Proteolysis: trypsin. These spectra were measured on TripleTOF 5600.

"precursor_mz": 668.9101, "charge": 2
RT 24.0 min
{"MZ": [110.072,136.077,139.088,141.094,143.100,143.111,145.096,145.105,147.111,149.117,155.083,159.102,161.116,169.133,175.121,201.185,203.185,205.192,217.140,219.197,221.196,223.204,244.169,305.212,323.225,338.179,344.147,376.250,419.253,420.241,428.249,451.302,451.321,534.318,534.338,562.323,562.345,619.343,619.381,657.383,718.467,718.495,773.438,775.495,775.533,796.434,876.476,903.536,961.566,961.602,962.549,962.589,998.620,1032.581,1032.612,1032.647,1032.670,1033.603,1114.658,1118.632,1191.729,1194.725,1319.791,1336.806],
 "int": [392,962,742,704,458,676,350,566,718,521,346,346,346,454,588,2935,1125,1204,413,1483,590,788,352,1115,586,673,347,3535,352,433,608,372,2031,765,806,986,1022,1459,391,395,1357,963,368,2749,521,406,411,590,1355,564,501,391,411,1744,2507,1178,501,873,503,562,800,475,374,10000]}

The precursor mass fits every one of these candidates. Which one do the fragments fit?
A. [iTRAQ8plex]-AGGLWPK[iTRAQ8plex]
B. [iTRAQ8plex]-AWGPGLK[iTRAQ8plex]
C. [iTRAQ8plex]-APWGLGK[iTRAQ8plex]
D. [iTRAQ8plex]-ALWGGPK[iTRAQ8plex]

(B)
Count of matched b and y ions: 3 for A, 8 for B, 3 for C and 3 for D.

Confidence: 98%
Explained peaks: y1+ 451.321, y4+ 718.467, y5+ 775.495, y6+ 961.566, b1+ 376.250, b2+ 562.323, b3+ 619.343, b5+ 773.438, a2+ 534.338, prec+ 1336.806, tag ion 305.212